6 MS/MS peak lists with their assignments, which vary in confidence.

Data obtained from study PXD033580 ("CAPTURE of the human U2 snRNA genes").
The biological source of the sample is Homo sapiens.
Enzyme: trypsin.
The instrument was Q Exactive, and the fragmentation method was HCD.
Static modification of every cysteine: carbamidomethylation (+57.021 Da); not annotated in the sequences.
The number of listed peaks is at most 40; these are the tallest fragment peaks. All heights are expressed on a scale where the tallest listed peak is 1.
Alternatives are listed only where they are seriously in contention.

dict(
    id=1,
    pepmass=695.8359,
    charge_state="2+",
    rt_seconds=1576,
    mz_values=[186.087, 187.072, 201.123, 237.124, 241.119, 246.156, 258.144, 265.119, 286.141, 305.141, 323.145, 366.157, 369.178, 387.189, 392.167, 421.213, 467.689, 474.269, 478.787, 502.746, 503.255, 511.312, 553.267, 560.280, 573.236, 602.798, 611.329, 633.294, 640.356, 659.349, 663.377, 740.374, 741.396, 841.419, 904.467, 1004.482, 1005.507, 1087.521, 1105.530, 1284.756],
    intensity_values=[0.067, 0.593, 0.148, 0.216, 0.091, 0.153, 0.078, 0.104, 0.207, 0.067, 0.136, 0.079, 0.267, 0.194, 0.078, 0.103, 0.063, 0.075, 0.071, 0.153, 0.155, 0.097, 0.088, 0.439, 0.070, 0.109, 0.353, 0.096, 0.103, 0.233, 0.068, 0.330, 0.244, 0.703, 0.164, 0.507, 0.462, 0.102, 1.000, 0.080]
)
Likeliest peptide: DAVTYTEHAK[Succinyl]R
Probability correct: 90%
Assigned peaks: y3 +AK[Succinyl]R = 474.27, y4 +H = 611.33, y5 +E = 740.37, y6 +T = 841.42, y6++ = 421.21, y7 +Y = 1004.48, y7++ = 502.75, y8 +T = 1105.53, y8++ = 553.27, y9++ +V = 602.80, b2 +DA = 187.07, b3 +V = 286.14, b4 +T = 387.19, y8-H2O = 1087.52, b4-H2O = 369.18, b6-H2O = 633.29, a3 = 258.14, int(VT) = 201.12, int(TY-CO) = 237.12, int(TY) = 265.12

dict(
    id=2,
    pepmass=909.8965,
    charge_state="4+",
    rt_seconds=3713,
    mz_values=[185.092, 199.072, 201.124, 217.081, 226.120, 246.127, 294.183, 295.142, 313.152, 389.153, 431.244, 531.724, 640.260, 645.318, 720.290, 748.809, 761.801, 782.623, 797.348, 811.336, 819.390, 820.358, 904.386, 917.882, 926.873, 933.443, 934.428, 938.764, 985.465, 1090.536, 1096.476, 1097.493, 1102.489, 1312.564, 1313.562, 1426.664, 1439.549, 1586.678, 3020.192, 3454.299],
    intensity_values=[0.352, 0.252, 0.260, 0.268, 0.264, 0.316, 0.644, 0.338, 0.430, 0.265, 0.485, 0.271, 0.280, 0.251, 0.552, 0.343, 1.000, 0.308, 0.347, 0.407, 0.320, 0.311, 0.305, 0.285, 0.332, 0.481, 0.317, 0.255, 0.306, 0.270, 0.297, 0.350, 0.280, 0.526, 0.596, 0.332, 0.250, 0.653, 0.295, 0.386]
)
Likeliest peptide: SPQPPVEEEDEHFDDTVVCLDTYN[Deamidated]CDLHFK
Probability correct: 85%
Next best: other (15%)
Assigned peaks: y2 +FK = 294.18, y3 +H = 431.24, y6 +CDL = 819.39, y8 +YN[Deamidated] = 1097.49, y10 +DT = 1313.56, y11 +L = 1426.66, y12 +C = 1586.68, b2 +SP = 185.09, b3 +Q = 313.15, b16++ = 926.87, y15-H2O++ = 934.43, b3-H2O = 295.14, b16-H2O++ = 917.88, int(CLD) = 389.15

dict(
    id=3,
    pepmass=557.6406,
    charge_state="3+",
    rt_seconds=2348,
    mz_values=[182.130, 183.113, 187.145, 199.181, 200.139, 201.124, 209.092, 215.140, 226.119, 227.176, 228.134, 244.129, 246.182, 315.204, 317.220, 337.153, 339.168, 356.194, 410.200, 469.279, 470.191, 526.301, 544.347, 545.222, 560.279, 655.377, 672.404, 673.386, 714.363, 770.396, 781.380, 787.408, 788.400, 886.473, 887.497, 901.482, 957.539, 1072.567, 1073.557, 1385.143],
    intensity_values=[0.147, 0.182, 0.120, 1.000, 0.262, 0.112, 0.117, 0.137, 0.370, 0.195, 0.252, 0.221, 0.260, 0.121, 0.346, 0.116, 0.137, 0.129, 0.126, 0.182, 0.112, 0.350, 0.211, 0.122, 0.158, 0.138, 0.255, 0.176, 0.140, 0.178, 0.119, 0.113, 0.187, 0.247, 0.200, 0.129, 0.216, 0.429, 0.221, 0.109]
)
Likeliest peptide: LLEDKN[Deamidated]GEVQNLAVK
Probability correct: 98%
Assigned peaks: y2 +VK = 246.18, y3 +A = 317.22, y5 +NL = 544.35, y6 +Q = 672.40, y9 +GEV = 957.54, y10 +N[Deamidated] = 1072.57, b2 +LL = 227.18, b6 = 714.36, y6-NH3 = 655.38, a2 = 199.18, int(VQ-CO) = 200.14, int(VQ) = 228.13, int(DK) = 244.13, int(QNL) = 356.19

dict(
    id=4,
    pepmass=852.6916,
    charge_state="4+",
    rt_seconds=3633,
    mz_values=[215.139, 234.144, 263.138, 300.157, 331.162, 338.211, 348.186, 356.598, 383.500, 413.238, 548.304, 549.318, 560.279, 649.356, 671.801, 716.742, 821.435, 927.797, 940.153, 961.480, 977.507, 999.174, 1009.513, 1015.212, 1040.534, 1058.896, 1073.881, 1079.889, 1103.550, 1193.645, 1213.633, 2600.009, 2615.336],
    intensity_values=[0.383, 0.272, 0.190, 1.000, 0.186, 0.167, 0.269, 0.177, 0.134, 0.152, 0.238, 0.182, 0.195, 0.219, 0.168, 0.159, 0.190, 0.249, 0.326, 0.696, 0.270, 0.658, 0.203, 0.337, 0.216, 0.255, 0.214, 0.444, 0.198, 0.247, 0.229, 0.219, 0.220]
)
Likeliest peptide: GIEILTDM[Oxidation]SRPVELSDRETLLN[Deamidated]SATTSLNSK
Probability correct: 40%
Next best: GIEILTDM[Oxidation]SRPVELSDRETLLNSATTSLNSK at M+1 (30%); other (30%)
Assigned peaks, assuming the first: y2 +SK = 234.14, y3 +N = 348.19, y5 +SL = 548.30, y6 +T = 649.36, y8 +AT = 821.44, y19++ = 1040.53, y25+++ = 927.80, y26+++ +T = 961.48, y27+++ +L = 999.17, y29+++ +EI = 1079.89, b3 +GIE = 300.16, b4 +I = 413.24, y3-NH3 = 331.16, y11-NH3++ = 560.28, int(LT) = 215.14

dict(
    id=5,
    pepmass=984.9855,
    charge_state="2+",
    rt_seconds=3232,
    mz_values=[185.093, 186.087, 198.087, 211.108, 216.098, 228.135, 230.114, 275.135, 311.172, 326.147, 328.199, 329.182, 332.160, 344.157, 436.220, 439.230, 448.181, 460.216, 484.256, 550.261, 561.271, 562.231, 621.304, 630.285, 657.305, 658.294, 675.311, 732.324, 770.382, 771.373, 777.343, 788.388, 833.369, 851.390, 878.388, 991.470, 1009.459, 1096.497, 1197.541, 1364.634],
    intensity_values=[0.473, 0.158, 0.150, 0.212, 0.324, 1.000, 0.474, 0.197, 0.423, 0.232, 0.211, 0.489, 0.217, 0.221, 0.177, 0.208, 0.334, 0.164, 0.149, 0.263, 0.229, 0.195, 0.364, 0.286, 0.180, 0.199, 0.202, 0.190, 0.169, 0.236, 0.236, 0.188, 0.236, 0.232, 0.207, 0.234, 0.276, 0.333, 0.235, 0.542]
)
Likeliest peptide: SQAVAWMKSKTEDMVEK at M+1
Probability correct: 30%
Next best: other (70%)
Assigned peaks: y5 = 621.30, y7 +TE = 851.39, b2 +SQ = 216.10, y6-H2O = 732.32, y7-H2O = 833.37, b2-H2O = 198.09, b5-H2O = 439.23

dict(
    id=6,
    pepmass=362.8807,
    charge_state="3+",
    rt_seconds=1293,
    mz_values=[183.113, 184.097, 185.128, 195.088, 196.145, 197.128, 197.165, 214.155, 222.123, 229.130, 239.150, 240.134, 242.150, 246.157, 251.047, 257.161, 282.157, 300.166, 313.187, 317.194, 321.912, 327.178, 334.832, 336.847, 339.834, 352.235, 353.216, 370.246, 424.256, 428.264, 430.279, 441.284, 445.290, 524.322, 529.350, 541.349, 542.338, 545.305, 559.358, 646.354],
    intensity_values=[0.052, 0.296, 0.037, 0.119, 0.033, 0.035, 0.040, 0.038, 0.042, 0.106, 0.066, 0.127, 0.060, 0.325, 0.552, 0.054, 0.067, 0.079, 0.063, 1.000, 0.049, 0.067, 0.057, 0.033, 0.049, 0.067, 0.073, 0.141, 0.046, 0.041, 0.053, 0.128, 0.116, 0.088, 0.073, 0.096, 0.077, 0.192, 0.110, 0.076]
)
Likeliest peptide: KQLATK[Succinyl]AAR
Probability correct: 90%
Assigned peaks: y2 +AR = 246.16, y3 +A = 317.19, y4 +K[Succinyl] = 545.31, y5 +T = 646.35, b2 +KQ = 257.16, b3 +L = 370.25, b4 +A = 441.28, y2-NH3 = 229.13, y3-NH3 = 300.17, b2-H2O = 239.15, b2-NH3 = 240.13, b3-H2O = 352.24, b3-NH3 = 353.22, b4-NH3 = 424.26, b5-H2O = 524.32, int(LA) = 185.13, int(QL-CO) = 214.16, int(QL) = 242.15, int(QLA) = 313.19